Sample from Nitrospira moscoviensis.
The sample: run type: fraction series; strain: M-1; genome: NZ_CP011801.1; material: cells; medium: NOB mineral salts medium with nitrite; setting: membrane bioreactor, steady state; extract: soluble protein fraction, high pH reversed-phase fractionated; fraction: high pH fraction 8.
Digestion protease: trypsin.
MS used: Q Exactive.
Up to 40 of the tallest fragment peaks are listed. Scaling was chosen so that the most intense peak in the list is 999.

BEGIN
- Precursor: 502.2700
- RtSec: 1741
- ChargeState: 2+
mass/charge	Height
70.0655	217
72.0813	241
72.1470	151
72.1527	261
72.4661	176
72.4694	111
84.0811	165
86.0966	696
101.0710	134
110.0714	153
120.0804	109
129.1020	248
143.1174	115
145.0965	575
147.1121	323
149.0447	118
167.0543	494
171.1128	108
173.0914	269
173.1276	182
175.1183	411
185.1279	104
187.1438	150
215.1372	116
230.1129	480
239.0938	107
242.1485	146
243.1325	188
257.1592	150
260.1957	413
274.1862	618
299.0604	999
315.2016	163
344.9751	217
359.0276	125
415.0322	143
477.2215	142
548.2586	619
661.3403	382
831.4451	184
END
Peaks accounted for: imm(L/I) at 86.0966, a2 at 145.0965, b2 at 173.0914, y1 at 175.1183, b3 at 230.1129, internal AGL at 242.1485, y4 at 477.2215, y5 at 548.2586, y6 at 661.3403, y8 at 831.4451
Putative IDs: {"TAGLIAAAC[Carbamidomethyl]R": "99%"}
Elemental formula: C41H74N14O13S | Monoisotopic mass: 1002.5280 Da | Error: -2.6 ppm | Share of listed intensity explained: 36% | Bonds covered: 6 of 9 | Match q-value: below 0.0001 | From protein: Octaprenyl-diphosphate synthase (ispB, A0A0K2GGN4) | Residues: 181-190 | Neutral mass: 1002.525 Da